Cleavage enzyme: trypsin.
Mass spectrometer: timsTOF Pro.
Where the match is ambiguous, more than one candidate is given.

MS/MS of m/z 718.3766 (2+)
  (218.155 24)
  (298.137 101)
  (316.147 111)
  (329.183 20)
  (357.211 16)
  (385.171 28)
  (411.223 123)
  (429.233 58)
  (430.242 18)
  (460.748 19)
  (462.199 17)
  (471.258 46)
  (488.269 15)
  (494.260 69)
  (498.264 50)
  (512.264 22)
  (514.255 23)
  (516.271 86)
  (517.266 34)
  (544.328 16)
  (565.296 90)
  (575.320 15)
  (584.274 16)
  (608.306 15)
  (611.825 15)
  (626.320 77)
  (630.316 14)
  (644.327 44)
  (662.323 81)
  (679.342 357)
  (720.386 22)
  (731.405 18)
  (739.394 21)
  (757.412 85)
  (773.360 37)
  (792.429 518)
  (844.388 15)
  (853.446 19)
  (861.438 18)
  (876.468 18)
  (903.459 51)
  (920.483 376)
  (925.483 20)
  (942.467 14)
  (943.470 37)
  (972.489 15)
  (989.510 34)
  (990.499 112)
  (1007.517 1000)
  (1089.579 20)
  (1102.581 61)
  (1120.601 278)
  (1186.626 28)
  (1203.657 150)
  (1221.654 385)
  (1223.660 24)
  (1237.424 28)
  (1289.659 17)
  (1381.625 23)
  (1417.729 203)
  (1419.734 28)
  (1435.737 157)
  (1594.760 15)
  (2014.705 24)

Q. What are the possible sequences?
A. {"DVTLSQINAFEAK": "almost certain"}

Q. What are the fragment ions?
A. b3-H2O 298.137, b3 316.147, y3-H2O 329.183, b4-H2O 411.223, b4 429.233, y8++ 460.748, int NAFE 462.199, a5 488.269, y4 494.260, b5-H2O 498.264, b5 516.271, y5 565.296, b6-H2O 626.320, b6 644.327, y6-NH3 662.323, y6 679.342, b7-H2O 739.394, b7 757.412, y7 792.429, b8-H2O 853.446, y8-NH3 903.459, y8 920.483, y9-H2O 989.510, y9-NH3 990.499, y9 1007.517, b10 1089.579, y10-H2O 1102.581, y10 1120.601, y11-H2O 1203.657, y11 1221.654, b12 1289.659, prec 1435.737

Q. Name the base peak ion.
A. Ion y9 is the peak at m/z 1007.517: the last 9 residues (SQINAFEAK), charge 1+.

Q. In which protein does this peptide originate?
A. 1,3-beta-glucan synthase (L914_12095, W2N3C9), residues 1262 to 1274; the same sequence is also encoded elsewhere (other genes: 6).

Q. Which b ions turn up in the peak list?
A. b3, b4, b5, b6, b7, b10 and b12.